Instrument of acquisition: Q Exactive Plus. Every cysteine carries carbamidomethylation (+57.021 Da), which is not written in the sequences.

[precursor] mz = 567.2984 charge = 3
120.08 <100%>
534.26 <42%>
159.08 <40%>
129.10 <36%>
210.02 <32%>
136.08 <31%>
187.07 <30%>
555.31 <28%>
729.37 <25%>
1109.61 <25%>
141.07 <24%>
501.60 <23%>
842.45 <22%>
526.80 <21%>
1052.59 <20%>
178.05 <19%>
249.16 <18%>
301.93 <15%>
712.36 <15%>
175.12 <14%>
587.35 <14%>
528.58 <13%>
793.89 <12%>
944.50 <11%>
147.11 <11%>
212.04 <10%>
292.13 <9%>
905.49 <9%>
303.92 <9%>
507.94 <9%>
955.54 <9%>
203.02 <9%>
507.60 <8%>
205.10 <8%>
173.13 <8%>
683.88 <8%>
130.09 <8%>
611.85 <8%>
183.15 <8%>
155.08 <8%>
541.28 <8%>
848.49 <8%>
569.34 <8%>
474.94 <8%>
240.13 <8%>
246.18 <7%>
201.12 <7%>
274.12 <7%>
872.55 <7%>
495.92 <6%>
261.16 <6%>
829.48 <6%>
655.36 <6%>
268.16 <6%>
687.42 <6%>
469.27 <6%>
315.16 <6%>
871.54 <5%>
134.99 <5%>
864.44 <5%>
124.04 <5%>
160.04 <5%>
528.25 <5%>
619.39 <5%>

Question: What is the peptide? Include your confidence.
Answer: GEFGSLGPLLCSHVVK - 0.99

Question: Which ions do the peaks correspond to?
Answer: 147.11 y1 | 246.18 y2 | 173.13 y3++ | 569.34 y5 | 729.37 y6 | 842.45 y7 | 955.54 y8 | 1052.59 y9 | 526.80 y9++ | 1109.61 y10 | 555.31 y10++ | 611.85 y11++ | 655.36 y12++ | 683.88 y13++ | 187.07 b2 | 129.10 y1-H2O | 130.09 y1-NH3 | 469.27 y8-H2O++ | 159.08 a2 | 155.08 int. GP | 201.12 int. SL | 205.10 int. FG | 268.16 int. LGP | 274.12 int. LC | 292.13 int. FGS | 315.16 int. GSLG | 120.08 immonium F

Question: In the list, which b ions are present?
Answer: b2.

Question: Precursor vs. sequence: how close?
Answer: The m/z should be 567.2994 in theory, so the error is -1.7 ppm.